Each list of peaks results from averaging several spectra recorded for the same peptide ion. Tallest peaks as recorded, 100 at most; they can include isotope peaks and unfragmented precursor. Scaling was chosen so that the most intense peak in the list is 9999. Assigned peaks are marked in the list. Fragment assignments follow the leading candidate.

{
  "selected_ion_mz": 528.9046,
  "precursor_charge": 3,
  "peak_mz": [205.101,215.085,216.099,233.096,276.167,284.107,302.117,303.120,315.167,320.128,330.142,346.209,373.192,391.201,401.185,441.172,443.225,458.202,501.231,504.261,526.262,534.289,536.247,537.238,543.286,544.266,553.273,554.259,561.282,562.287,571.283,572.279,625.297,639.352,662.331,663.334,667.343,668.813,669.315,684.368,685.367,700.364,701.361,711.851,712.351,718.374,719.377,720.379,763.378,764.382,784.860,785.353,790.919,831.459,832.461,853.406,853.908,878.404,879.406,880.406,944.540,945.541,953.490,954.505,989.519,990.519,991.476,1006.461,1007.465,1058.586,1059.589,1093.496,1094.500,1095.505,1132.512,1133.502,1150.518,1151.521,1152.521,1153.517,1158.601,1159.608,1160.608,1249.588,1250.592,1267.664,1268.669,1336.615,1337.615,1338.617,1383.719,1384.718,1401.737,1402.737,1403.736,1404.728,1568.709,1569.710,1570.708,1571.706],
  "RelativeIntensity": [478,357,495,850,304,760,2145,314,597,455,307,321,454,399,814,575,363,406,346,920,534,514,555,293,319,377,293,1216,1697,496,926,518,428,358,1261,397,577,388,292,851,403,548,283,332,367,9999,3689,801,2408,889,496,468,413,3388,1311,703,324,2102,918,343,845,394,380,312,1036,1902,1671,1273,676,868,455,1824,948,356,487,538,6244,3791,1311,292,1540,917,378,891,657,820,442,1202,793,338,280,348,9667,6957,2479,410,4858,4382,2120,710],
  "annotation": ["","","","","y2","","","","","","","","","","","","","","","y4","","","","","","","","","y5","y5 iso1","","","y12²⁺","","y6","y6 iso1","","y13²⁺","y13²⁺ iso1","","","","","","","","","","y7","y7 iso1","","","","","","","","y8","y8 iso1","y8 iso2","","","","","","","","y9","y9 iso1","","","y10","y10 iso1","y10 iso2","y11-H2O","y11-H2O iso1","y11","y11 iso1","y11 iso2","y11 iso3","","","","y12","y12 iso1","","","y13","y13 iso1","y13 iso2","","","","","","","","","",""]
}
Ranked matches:
#1 M[Oxidation]TSVGSQDTTGPMTR - very high, 99%
PTMs: oxidation on M1 | Formula: C61H105N19O26S2 | Theoretical neutral mass: 1583.6920 Da | Intensity explained: 29% | Backbone bonds with an ion: 11 of 14 | Order not fixed by the main ion series: M1-T2, P12-M13, T14-R15

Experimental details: organism=Escherichia coli. Method used for fragmentation: HCD.